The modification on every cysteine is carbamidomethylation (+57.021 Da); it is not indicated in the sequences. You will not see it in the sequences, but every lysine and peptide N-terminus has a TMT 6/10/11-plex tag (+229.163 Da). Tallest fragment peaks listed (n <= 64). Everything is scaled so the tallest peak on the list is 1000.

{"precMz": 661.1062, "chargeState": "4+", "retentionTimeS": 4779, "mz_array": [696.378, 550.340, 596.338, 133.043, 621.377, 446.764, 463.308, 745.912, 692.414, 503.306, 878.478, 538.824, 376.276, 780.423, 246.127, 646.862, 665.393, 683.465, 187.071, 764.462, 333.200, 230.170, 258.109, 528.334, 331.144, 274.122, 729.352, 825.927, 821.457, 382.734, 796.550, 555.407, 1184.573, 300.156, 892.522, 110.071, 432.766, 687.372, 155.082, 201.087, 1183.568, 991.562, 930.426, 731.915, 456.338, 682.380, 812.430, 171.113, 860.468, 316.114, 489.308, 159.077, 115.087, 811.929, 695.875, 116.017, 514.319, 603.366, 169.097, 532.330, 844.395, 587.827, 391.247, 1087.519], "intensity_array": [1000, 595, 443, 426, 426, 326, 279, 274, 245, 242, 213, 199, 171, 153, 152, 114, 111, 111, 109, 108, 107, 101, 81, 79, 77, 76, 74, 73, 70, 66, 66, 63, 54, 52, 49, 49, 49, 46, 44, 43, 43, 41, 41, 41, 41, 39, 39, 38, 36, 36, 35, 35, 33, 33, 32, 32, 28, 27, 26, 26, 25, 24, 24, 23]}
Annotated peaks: {"y1 +K": 376.28, "y2 +S": 463.31, "y3 +S": 550.34, "y4 +A": 621.38, "y5 +A": 692.41, "y6 +E": 821.46, "y7 +G": 878.48, "y8 +I": 991.56, "b3 +NAL": 528.33, "b4 +H": 665.39, "b4²⁺": 333.20, "b5 +V": 764.46, "b5²⁺": 382.73, "b6 +Q": 892.52, "b6²⁺": 446.76, "b7²⁺ +L": 503.31, "b8²⁺ +A": 538.82, "b9²⁺ +D": 596.34, "b11²⁺ +EA": 696.38, "b12²⁺ +V": 745.91, "b13²⁺ +C": 825.93, "y3-H2O": 532.33, "y4-H2O": 603.37, "y7-H2O": 860.47, "b9-NH3²⁺": 587.83, "b11-H2O²⁺": 687.37, "internal-AS": 159.08, "internal-AV": 171.11, "internal-AD": 187.07, "internal-EA": 201.09, "internal-CI-CO": 246.13, "internal-GEA": 258.11, "internal-CI": 274.12, "internal-LAD": 300.16, "internal-ADE": 316.11, "internal-AVC": 331.14, "imm. H": 110.07, "imm. C(cam)": 133.04, "cleaved tag": 230.17}
Leading candidate: NALHVQLADEAVCIGEAASSK
Confidence: high
PTMs: only the fixed ones | Monoisotopic mass: 2640.3947 Da | Explained intensity: 84% | Bonds covered: 17 of 20 | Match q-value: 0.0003 | Protein: Biotin carboxylase (accC, Q54755) | Taxon: Synechococcus elongatus | Order not fixed by the main ion series: N1-L3, E10-A11
Probably co-isolated: ILVQLPGVSNPEQAER/3 at m/z 660.38, with b2 456.34, b3 555.41, b4 683.47, y6 729.35, b5 796.55, y8 930.43, y11 1183.57

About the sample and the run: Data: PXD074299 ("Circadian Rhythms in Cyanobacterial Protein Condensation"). The origin of the sample is Synechococcus elongatus PCC 7942 = FACHB-805. The sample: strain: PCC 7942; time: dawn; extract: insoluble pellet fraction. Protease used: trypsin. The measurements used Orbitrap Fusion Lumos as the mass spectrometer and HCD for fragmentation.